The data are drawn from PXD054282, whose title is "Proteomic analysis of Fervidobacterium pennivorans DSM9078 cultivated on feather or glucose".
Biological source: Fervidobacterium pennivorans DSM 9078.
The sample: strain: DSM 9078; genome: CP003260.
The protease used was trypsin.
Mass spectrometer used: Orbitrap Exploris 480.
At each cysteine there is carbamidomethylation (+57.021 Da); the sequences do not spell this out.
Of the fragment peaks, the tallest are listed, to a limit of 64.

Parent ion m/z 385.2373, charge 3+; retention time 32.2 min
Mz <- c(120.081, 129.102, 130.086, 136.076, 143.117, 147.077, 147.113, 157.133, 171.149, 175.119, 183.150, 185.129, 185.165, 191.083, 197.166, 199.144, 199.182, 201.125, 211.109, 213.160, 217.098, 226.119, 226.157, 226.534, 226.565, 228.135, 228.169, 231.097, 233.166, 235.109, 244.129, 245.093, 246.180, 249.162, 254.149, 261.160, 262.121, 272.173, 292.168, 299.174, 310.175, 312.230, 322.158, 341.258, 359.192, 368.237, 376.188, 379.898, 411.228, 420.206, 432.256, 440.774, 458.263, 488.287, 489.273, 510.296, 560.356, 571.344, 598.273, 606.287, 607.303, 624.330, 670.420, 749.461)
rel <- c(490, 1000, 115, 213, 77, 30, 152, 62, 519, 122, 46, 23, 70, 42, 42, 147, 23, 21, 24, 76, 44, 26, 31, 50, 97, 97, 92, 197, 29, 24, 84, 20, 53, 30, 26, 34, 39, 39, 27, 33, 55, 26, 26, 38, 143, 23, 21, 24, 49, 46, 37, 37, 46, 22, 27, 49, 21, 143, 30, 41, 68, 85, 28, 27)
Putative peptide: KLYKDFIVK
Estimated probability: 0.90
Mods: none
Calculated monoisotopic mass: 1152.6907 Da
Mass error: -0.5 ppm
Peak annotations: 147.113 -> y1, 246.180 -> y2, 749.461 -> y6, 129.102 -> y1-H2O, 130.086 -> y1-NH3, 228.169 -> y2-H2O, 341.258 -> y3-H2O, 120.081 -> immonium F, 136.076 -> immonium Y